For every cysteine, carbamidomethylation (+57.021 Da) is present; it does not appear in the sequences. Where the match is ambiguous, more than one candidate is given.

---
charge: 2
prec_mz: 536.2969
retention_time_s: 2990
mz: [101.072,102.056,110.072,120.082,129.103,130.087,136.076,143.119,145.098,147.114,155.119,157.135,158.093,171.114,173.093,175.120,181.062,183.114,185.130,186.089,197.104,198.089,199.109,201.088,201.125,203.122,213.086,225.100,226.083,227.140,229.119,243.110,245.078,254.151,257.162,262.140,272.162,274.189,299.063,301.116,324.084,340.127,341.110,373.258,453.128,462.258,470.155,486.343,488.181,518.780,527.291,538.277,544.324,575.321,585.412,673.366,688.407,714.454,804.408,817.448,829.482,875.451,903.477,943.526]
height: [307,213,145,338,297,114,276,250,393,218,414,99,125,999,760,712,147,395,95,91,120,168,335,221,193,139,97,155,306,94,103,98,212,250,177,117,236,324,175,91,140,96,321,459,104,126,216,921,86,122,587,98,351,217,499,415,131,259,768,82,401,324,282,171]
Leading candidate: QNDEVLVVR [99%]
Elemental formula: C45H78N14O16; Calculated monoisotopic mass: 1070.5720 Da; Cleavages seen: 8 of 8; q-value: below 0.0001; Source protein: Large ribosomal subunit protein uL24 (RPL26B, A0A1D8PCQ5); Protein positions: 52-60
Explained peaks: 175.12 y1 +R, 274.19 y2 +V, 373.26 y3 +V, 486.34 y4 +L, 585.41 y5 +V, 714.45 y6 +E, 829.48 y7 +D, 943.53 y8 +N, 243.11 b2 +QN, 158.09 y1-NH3, 257.16 y2-NH3, 225.10 b2-H2O, 226.08 b2-NH3, 340.13 b3-H2O, 341.11 b3-NH3, 470.16 b4-NH3, 101.07 a1, 527.29 precursor-H2O++, 102.06 Imm-E

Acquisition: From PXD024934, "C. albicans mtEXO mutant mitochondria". Sample: Candida albicans. Experimental condition: material: isolated mitochondria; extract: FASP trypsin digest. Proteins were digested with trypsin. For these measurements the instrument was LTQ Orbitrap Elite and fragmentation was done by HCD.